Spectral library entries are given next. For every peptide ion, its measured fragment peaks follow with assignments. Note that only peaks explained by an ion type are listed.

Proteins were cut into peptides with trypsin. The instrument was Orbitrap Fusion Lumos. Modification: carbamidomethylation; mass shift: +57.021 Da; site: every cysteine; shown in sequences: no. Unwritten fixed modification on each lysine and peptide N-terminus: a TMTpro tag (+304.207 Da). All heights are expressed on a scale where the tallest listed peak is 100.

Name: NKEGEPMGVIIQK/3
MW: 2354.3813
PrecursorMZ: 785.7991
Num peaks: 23
305.214 18 intact tag
385.189 9 PMGV internal
419.258 10 b1
451.319 77 y1
490.804 14 b3 2+
498.273 7 PMGVI internal
562.352 20 y2-NH3
579.377 80 y2
583.836 100 b5 2+
632.365 16 b6 2+
692.462 71 y3
697.885 29 b7 2+
726.393 78 b8 2+
775.927 83 b9 2+
805.545 44 y4
832.470 54 b10 2+
889.013 16 b11 2+
904.615 9 y5
953.045 9 b12 2+
961.641 26 y6
980.598 8 b3
1166.666 22 b5
1189.725 35 y8
Reliability: secure